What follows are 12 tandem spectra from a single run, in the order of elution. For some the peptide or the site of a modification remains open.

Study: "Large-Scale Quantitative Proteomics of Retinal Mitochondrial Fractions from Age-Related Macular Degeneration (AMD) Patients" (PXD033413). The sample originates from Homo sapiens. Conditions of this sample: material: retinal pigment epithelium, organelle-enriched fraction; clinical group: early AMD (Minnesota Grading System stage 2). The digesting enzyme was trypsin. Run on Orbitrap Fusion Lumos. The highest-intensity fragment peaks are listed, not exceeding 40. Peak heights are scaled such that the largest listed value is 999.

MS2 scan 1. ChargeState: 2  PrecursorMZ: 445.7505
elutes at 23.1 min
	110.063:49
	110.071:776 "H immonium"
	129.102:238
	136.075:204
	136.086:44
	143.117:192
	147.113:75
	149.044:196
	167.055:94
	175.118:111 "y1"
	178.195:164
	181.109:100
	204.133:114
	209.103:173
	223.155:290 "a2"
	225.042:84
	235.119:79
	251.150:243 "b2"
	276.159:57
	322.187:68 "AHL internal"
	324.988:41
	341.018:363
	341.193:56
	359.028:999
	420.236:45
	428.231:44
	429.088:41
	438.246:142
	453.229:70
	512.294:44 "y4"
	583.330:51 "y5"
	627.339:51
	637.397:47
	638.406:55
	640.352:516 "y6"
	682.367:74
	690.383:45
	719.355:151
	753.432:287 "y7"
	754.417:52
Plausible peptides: {"HLGAHLSR": 0.99}
Mods: none; Theoretical neutral mass: 889.4882 Da; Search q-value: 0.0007

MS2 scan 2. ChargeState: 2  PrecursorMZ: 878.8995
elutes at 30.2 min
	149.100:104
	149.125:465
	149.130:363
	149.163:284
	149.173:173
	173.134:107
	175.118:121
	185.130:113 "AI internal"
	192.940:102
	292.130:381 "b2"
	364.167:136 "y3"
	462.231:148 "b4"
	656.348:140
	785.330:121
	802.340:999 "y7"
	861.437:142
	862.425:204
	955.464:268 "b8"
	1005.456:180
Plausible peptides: {"YQVAIHQDPPDEC[Carbamidomethyl]GK": 0.90}
Mods: carbamidomethylation on C13; Theoretical neutral mass: 1755.7886 Da; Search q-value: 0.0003

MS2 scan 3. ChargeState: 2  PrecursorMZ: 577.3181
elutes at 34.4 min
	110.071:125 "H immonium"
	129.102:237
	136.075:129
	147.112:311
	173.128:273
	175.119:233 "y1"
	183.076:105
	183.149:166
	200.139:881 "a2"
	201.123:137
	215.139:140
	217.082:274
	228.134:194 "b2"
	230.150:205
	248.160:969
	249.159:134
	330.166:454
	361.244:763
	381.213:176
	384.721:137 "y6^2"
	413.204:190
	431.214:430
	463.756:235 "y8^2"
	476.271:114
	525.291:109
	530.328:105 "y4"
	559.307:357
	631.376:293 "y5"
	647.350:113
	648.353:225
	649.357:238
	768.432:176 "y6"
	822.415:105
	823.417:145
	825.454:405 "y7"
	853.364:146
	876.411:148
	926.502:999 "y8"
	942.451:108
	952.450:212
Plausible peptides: {"NITGHTLLER": 0.99}
Mods: none; Theoretical neutral mass: 1152.6251 Da; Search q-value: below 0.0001

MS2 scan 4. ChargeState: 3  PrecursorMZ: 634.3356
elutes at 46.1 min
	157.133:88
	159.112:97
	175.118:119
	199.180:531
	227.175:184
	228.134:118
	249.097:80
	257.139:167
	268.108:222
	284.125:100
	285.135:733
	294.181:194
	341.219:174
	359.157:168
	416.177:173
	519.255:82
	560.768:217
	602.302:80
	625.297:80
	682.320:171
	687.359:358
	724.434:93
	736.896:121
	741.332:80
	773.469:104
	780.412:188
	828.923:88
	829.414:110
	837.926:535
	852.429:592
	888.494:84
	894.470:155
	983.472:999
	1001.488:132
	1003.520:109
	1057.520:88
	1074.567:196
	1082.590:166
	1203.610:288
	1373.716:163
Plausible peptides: not identified

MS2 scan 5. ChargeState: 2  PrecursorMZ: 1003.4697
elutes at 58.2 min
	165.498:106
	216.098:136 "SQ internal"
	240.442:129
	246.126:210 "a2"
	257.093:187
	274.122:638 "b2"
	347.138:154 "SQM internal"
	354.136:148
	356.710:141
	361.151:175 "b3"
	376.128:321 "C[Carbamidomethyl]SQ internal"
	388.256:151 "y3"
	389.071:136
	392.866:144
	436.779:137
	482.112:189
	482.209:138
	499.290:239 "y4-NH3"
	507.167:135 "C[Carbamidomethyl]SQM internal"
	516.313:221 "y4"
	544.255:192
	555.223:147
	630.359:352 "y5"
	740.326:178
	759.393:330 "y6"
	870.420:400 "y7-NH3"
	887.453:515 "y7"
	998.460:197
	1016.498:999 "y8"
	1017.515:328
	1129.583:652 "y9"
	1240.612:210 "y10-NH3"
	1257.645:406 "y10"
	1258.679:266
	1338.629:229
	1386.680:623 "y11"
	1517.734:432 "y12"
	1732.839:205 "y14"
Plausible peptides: {"LC[Carbamidomethyl]SQMEQLEQENQQLK": 0.99}
Mods: carbamidomethylation on C2; Theoretical neutral mass: 2004.9245 Da; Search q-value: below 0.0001

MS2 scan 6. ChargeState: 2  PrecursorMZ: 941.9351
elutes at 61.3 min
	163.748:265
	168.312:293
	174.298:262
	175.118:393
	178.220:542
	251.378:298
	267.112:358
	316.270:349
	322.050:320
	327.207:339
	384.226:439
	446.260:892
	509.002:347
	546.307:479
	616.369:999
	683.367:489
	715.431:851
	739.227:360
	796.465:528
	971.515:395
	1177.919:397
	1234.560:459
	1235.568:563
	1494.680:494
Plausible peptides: no reliable match

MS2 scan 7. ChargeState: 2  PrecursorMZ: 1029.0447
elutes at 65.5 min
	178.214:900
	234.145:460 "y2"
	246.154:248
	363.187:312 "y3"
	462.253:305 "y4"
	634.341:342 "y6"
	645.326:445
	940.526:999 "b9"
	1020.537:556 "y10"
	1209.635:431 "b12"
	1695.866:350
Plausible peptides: {"RAGLLTEQAPGDTLTAVESK": 0.90}
Mods: none; Theoretical neutral mass: 2056.0800 Da; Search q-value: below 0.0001

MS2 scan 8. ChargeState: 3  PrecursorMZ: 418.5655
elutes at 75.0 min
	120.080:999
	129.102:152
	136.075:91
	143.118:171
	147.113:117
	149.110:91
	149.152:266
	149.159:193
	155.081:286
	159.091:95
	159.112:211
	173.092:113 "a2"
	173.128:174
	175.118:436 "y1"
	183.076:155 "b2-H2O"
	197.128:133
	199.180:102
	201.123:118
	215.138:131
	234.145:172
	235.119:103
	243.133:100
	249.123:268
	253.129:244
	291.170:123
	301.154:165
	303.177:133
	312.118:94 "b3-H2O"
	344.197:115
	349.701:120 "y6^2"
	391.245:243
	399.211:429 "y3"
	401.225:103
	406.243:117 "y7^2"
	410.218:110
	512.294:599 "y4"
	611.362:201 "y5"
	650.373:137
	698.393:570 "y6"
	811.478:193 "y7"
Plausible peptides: {"EAEILSVLSHR": 0.99}
Mods: none; Theoretical neutral mass: 1252.6776 Da; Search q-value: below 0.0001

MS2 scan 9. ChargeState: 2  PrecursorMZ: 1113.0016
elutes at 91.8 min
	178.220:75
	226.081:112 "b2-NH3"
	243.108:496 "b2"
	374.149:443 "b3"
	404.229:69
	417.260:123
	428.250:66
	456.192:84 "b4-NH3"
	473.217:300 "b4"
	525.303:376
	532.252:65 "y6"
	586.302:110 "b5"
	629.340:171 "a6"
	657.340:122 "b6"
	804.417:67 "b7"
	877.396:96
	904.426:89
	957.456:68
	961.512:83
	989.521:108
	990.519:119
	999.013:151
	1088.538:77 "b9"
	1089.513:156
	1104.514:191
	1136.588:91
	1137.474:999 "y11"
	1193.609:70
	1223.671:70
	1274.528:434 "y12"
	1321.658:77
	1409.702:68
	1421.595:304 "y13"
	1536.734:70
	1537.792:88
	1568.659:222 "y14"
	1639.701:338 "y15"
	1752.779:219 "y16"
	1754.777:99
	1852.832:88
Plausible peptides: {"NQMVIAFFHPYC[Carbamidomethyl]NAGGGGER": 0.90}
Mods: carbamidomethylation on C12; Theoretical neutral mass: 2223.9942 Da; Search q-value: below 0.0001

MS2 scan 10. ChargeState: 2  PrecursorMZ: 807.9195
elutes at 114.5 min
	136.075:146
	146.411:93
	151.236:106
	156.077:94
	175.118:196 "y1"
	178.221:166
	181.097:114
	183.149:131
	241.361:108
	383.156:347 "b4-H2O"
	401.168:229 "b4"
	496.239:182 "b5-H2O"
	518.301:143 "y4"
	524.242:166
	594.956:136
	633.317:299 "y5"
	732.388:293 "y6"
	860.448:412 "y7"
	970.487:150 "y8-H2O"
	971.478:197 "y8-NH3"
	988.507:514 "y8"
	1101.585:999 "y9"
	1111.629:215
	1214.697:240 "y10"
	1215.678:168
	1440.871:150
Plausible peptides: {"DSPTILQQVDETLR": 0.99}
Mods: none; Theoretical neutral mass: 1613.8261 Da; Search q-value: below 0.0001

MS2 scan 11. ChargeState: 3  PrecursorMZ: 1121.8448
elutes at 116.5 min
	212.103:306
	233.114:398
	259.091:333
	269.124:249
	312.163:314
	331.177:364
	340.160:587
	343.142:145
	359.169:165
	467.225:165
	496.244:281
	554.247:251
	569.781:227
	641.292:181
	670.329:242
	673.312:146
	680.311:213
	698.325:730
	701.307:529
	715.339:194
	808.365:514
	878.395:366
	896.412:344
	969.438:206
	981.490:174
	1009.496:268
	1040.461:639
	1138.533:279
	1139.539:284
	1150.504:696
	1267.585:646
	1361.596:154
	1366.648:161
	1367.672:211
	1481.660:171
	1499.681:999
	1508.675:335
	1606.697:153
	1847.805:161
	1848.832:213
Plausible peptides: unknown

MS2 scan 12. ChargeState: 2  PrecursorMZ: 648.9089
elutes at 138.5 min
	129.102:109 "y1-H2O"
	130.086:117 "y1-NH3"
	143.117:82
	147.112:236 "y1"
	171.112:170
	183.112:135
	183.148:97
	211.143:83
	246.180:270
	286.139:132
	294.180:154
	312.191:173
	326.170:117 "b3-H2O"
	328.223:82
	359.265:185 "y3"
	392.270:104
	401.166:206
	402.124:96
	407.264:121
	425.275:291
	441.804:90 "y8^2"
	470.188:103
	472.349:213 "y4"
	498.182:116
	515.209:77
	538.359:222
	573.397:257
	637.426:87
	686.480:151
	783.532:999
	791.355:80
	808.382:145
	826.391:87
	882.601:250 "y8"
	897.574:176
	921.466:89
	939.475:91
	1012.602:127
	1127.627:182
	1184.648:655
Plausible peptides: {"ETLAPSLLLVLK": 0.90}
Mods: none; Theoretical neutral mass: 1295.8064 Da; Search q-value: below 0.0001